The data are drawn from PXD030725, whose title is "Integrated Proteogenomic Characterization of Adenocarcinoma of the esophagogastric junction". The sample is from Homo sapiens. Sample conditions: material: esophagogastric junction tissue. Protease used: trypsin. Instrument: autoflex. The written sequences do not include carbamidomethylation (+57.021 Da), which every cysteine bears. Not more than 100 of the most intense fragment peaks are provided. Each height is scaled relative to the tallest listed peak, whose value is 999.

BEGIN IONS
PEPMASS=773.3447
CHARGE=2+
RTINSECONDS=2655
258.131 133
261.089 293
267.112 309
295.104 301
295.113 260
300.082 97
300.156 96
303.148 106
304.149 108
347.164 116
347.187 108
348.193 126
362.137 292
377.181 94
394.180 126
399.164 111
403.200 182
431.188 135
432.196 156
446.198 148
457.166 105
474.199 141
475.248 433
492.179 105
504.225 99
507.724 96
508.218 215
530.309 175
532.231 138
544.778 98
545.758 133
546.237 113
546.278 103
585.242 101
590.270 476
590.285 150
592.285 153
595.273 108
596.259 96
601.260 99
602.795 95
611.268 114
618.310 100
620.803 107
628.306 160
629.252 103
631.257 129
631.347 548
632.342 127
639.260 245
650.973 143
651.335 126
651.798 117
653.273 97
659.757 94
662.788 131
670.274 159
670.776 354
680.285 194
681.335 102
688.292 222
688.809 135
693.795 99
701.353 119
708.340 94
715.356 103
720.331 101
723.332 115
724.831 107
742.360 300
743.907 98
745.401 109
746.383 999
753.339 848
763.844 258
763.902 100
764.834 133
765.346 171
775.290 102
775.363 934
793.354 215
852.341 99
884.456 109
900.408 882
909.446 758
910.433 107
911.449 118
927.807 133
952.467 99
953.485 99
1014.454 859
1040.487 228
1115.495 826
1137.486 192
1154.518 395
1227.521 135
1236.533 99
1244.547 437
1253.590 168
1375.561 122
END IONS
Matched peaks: 347.187 [y3], 475.248 [y4], 590.285 [y5], 753.339 [y6], 377.181 [y6++], 900.408 [y7], 1014.454 [y8], 507.724 [y8++], 1115.495 [y9], 1244.547 [y10], 1375.561 [y11], 688.292 [y11++], 431.188 [b4], 793.354 [b7], 1227.521 [y10-NH3], 629.252 [b6-NH3], 403.200 [a4], 764.834 [parent-NH3++], 362.137 [int MET]
Ranked matches:
  GLMETNFYDQAEK [firm]
PTMs: none | Formula: C67H100N16O24S | Monoisotopic mass: 1544.6817 Da | Bonds covered: 9 of 12 | Precursor neutral mass: 1544.675 Da | Peptide ends: one end was not made by the enzyme | Residues whose order the peaks leave open: G1-L2, A11-K13